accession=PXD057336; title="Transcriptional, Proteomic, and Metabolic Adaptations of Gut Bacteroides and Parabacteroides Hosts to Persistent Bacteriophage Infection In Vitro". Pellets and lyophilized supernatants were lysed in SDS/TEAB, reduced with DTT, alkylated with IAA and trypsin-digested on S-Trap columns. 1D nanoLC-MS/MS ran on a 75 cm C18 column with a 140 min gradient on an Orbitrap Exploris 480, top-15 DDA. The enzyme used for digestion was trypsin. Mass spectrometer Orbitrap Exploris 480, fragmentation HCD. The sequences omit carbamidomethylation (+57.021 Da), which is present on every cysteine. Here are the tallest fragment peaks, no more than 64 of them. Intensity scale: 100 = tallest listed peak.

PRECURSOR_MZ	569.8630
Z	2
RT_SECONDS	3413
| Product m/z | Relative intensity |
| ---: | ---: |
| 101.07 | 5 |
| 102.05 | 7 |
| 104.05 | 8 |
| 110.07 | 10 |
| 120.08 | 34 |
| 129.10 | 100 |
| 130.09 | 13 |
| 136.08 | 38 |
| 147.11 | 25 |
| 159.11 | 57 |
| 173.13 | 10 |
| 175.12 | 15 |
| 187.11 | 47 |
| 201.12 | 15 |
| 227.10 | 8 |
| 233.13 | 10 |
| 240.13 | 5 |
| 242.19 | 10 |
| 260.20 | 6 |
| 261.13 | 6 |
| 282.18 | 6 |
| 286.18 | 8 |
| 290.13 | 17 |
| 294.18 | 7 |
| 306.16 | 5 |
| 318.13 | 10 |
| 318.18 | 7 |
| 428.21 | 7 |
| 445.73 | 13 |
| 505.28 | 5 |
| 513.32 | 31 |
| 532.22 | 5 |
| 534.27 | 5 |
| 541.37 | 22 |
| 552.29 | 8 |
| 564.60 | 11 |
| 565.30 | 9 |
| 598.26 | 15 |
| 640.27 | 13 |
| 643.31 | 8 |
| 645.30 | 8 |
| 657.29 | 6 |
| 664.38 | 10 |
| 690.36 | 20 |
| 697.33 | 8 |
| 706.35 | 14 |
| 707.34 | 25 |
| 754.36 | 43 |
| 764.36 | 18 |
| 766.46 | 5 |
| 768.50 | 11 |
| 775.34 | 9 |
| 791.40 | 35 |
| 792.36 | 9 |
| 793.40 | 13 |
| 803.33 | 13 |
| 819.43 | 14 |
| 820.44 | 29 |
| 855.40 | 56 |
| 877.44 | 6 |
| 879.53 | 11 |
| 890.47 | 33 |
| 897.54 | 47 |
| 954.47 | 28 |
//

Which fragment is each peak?
y1: 147.11
y2: 260.20
y5: 541.37
y7: 768.50
y8: 897.54
y9++: 513.32
b2: 242.19
b7: 766.46
b8: 879.53
y1-H2O: 129.10
y1-NH3: 130.09
imm E: 102.05

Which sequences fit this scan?
IKENIPALLK
Estimated probability: 99%
Likely co-fragmented peptide: SVVTGVEM(+15.99)FR, 2+, precursor 570.79. Ions: y1 175.12, b2 187.11, b3 286.18, y5 697.33, y6 754.36, y7 855.40, y8 954.47